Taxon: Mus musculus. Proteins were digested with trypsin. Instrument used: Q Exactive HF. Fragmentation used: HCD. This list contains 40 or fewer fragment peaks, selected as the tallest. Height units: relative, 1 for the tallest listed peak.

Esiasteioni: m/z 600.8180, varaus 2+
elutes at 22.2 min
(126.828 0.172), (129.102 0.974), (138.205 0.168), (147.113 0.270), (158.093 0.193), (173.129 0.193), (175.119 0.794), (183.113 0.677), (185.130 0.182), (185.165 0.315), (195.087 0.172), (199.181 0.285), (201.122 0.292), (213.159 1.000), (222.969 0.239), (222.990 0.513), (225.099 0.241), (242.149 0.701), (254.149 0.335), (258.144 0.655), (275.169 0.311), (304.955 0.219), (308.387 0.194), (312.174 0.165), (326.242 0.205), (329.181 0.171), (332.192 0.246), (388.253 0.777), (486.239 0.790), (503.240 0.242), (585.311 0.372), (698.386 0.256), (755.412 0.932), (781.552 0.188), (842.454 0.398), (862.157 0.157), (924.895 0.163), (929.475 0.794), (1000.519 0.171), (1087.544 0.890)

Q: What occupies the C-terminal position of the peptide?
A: R = arginine.

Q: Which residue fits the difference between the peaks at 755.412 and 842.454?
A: The match is serine (S): gap 87.042, residue mass 87.032.

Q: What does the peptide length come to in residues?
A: A total of 12 residues.

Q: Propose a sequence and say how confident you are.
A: ISASSGLVHSSR [very strong, 99%]

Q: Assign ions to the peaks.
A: 158.093 (y1-NH3) | 173.129 (a2) | 175.119 (y1) | 183.113 (b2-H2O) | 185.165 (int(LV-CO)) | 201.122 (b2) | 213.159 (int(LV)) | 225.099 (int(HS)) | 254.149 (b3-H2O) | 258.144 (int(SGL)) | 486.239 (y4) | 503.240 (b6) | 585.311 (y5) | 698.386 (y6) | 755.412 (y7) | 842.454 (y8) | 929.475 (y9) | 1000.519 (y10) | 1087.544 (y11)

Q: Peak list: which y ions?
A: y1, y4, y5, y6, y7, y8, y9, y10 and y11.

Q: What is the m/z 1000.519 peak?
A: The peak at m/z 1000.519 comes from y10, that is, the last 10 residues (ASSGLVHSSR), charge 1+.